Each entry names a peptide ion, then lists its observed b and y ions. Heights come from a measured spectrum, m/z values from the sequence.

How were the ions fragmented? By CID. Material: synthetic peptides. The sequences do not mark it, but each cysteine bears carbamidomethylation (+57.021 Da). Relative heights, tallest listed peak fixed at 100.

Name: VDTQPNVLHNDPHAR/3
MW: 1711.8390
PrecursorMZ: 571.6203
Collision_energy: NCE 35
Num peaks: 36
175.1190 1 y1
192.1111 1 y3++
215.1026 4 b2
240.6375 4 y4++
246.1561 1 y2
298.1510 2 y5++
316.1503 3 b3
355.1725 1 y6++
383.2150 1 y3
444.2089 5 b4
480.2439 14 y8++
480.2677 14 y4
502.7616 1 b9++
541.2617 1 b5
559.7831 11 b10++
586.7996 1 y10++
595.2947 1 y5
617.2966 2 b11++
635.3260 100 y11++
655.3046 1 b6
665.8229 1 b12++
699.3553 6 y12++
709.3376 1 y6
734.3524 1 b13++
749.8791 35 y13++
754.3730 1 b7
769.8710 1 b14++
807.3926 7 y14++
846.3965 1 y7
867.4570 1 b8
959.4806 1 y8
1004.5160 1 b9
1058.5490 1 y9
1118.5588 1 b10
1233.5858 1 b11
1269.6447 1 y11

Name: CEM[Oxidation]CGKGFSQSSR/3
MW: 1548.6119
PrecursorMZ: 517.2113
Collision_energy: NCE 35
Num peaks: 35
175.0951 3 y3++
175.1190 3 y1
239.1244 2 y4++
262.1510 12 y2
282.6404 2 y5++
290.0805 18 b2
349.1830 23 y3
356.1747 3 y6++
384.6854 2 y7++
391.6351 4 b6++
420.1459 7 b7++
437.1159 15 b3
448.7329 6 y8++
477.2416 47 y4
477.2436 47 y9++
493.6801 11 b8++
537.1961 4 b9++
557.2589 50 y10++
564.2736 37 y5
597.1465 4 b4
601.2254 5 b10++
630.7766 100 y11++
644.7414 5 b11++
654.1680 9 b5
688.2574 2 b12++
695.2979 14 y12++
711.3420 8 y6
768.3635 19 y7
782.2630 6 b6
839.2845 2 b7
896.4584 1 y8
953.4799 1 y9
986.3528 2 b8
1073.3849 1 b9
1201.4435 1 b10

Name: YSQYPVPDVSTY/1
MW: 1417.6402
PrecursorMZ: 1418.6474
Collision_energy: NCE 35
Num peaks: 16
469.2293 1 y4
542.2245 5 b4
584.2562 1 y5
639.2773 1 b5
681.3090 78 y6
738.3457 19 b6
780.3774 1 y7
835.3985 4 b7
877.4302 100 y8
950.4254 7 b8
1040.4935 32 y9
1049.4939 42 b9
1136.5259 15 b10
1168.5521 8 y10
1237.5735 15 b11
1255.5841 2 y11

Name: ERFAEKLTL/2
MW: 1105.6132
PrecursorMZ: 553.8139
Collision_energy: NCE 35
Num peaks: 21
233.1496 39 y2
286.1510 9 b2
302.1892 1 y5++
317.1532 1 b5++
346.2336 5 y3
381.2007 4 b6++
411.2420 2 y7++
433.2194 4 b3
437.7427 68 b7++
474.3286 58 y4
488.2665 100 b8++
489.2926 72 y8++
504.2565 12 b4
603.3712 4 y5
633.2991 36 b5
674.4083 1 y6
761.3940 51 b6
821.4767 7 y7
874.4781 58 b7
975.5258 1 b8
977.5778 1 y8